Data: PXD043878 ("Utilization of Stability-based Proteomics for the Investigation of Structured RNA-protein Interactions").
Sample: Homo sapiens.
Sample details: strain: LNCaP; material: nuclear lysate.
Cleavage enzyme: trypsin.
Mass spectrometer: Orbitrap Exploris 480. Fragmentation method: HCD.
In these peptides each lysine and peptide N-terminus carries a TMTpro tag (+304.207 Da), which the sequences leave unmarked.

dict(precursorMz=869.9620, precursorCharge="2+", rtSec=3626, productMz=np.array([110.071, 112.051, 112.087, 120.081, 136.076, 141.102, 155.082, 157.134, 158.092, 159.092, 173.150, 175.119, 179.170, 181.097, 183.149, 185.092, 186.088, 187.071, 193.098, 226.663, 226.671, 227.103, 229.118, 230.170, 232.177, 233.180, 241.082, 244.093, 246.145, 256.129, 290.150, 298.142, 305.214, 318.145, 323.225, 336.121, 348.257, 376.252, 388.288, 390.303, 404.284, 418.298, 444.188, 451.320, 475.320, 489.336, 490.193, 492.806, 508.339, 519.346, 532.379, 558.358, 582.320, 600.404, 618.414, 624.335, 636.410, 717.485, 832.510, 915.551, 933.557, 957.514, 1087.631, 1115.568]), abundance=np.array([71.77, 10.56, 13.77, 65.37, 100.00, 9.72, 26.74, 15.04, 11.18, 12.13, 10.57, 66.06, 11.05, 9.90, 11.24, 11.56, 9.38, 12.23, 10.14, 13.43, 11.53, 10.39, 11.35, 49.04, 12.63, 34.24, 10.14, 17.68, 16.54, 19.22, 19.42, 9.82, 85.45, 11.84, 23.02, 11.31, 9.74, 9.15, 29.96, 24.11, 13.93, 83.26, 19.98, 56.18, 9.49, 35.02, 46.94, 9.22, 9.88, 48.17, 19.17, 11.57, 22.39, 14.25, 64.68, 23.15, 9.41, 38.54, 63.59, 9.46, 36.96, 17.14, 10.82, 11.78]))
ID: LTVVDTPGYGDAIN, high, 99%
Mods: only the fixed ones
Calculated monoisotopic mass: 1737.9110 Da
Error: -0.9 ppm
Explained intensity: 44%
Cleavages seen: 8 of 13
Source protein: Septin-2 (SEPTIN2, Q15019)
Location: 97-110
Organism: Homo sapiens
Precursor neutral mass: 1737.909 Da
Residues the ladder does not order: P7-G8, Y9-A12, I13-N14
Ion assignments: immonium Y (136.08) | y2-NH3 (229.12) | internal-GDA (244.09) | y2 (246.15) | internal-TPG (256.13) | whole tag (305.21) | internal-PGY (318.15) | internal-YGD (336.12) | a1 (390.30) | b1 (418.30) | internal-PGYGD (490.19) | b2 (519.35) | b3-H2O (600.40) | b3 (618.41) | b4 (717.49) | b5 (832.51) | b6-H2O (915.55) | b6 (933.56) | b8 (1087.63)